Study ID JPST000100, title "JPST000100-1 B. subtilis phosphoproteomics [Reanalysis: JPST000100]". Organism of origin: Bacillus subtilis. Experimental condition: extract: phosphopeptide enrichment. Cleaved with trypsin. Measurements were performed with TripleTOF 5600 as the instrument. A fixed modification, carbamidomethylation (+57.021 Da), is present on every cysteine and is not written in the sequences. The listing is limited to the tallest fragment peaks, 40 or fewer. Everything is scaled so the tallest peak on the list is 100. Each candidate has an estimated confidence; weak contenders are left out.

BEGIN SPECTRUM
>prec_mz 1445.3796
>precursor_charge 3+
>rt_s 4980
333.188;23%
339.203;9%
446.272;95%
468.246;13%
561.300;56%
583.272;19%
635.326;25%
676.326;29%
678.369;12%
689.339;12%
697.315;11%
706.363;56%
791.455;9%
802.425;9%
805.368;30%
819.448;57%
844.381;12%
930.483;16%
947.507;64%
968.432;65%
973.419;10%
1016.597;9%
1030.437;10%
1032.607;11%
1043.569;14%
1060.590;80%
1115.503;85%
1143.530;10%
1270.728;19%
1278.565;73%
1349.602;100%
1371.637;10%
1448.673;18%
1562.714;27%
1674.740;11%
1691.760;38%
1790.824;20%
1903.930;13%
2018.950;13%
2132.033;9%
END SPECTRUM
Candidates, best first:
1) LQANAHAIQLPIGAEDNFEGIIDLVENVAYFYEDDLGTR [confident]
Mods: none; Formula: C194H293N49O64; Precursor mass error: -0.2 ppm; Cleavages seen: 21 of 38; Protein: Elongation factor G (fusA, P80868); Location: 155-193; Species: Bacillus subtilis; Measured neutral mass: 4333.117 Da; Order not fixed by the main ion series: L1-H6, P11-I12, G13-I21, D23-L24, G37-R39
What each peak is: 333.188 y3; 339.203 internal-QLP; 446.272 y4; 468.246 internal-PIGAE; 561.300 y5; 583.272 internal-PIGAED; 635.326 b6; 676.326 y6; 678.369 a7; 689.339 b7-NH3; 706.363 b7; 791.455 a8; 802.425 b8-NH3; 805.368 y7; 819.448 b8; 930.483 b9-NH3; 947.507 b9; 968.432 y8; 1043.569 b10-NH3; 1060.590 b10; 1115.503 y9; 1270.728 b12; 1278.565 y10; 1349.602 y11; 1448.673 y12; 1562.714 y13; 1674.740 y14-NH3; 1691.760 y14; 1790.824 y15; 2018.950 y17; 2132.033 y18